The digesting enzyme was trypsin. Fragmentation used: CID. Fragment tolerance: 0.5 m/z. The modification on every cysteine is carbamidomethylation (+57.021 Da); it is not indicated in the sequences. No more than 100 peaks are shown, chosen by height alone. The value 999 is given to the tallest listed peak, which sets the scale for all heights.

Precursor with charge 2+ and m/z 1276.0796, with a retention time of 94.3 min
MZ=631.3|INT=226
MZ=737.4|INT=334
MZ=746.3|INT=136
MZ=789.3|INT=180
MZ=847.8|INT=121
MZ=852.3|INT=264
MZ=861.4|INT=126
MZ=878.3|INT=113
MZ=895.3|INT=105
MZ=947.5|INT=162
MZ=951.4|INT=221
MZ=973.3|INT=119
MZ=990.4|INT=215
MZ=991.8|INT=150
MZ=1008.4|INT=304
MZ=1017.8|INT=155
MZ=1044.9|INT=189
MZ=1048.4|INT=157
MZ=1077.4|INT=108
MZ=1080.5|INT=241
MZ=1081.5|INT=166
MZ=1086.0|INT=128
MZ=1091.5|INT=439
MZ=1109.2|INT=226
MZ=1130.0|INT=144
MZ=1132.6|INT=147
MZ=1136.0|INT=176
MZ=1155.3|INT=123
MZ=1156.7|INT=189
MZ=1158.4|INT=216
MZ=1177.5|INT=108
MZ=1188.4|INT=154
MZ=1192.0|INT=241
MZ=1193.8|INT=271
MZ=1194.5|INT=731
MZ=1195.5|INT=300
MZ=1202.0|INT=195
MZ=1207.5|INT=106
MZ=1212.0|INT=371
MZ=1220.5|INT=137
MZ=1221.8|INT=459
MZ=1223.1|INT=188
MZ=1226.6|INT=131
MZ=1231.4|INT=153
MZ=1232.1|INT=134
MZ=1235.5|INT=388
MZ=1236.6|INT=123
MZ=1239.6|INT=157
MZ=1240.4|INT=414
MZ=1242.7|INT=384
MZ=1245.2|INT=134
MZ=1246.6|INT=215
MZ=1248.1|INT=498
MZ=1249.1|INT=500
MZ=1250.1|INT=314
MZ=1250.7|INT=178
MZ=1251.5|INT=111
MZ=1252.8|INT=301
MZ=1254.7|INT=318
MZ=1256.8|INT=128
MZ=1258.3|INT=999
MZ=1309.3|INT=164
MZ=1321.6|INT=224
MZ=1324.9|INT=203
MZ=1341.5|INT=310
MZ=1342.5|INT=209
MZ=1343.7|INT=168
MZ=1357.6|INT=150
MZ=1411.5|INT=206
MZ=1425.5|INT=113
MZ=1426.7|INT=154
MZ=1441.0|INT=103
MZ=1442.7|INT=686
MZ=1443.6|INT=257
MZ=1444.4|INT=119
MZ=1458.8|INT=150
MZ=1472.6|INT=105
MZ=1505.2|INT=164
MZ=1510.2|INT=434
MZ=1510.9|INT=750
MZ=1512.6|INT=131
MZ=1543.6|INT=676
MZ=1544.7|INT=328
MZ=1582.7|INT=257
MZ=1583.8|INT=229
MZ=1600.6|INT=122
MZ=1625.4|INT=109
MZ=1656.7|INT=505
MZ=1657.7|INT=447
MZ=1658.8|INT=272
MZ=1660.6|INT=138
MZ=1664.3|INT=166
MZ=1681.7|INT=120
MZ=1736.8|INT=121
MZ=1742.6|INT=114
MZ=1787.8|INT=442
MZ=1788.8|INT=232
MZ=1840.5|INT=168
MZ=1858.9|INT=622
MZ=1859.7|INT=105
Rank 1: DSQNTFAMLTTFNEVDMTNLMK (99%)
Elemental formula: C108H171N27O38S3
Theoretical neutral mass: 2550.1440 Da
Mass error: +0.2 ppm
Backbone bonds with an ion: 11 of 21
Order not shown by the fragments: D1-F6, M17-K22
Interpreted peaks:
- y6+, 737.4
- b7-H2O+, 746.3
- y7+, 852.3
- b8-NH3+, 878.3
- b8+, 895.3
- y8+, 951.4
- b9-H2O+, 990.4
- b9+, 1008.4
- y9+, 1080.5
- y9+ M+1, 1081.5
- b10-H2O+, 1091.5
- y10-NH3+, 1177.5
- y10+, 1194.5
- y10+ M+1, 1195.5
- y11+, 1341.5
- y11+ M+1, 1342.5
- b12+, 1357.6
- y12+, 1442.7
- y12+ M+1, 1443.6
- y13+, 1543.6
- y13+ M+1, 1544.7
- b14-H2O+, 1582.7
- b14-H2O+ M+1, 1583.8
- b14+, 1600.6
- y14+, 1656.7
- y14+ M+1, 1657.7
- b15-H2O+, 1681.7
- y15+, 1787.8
- y15+ M+1, 1788.8
- y16+, 1858.9
- y16+ M+1, 1859.7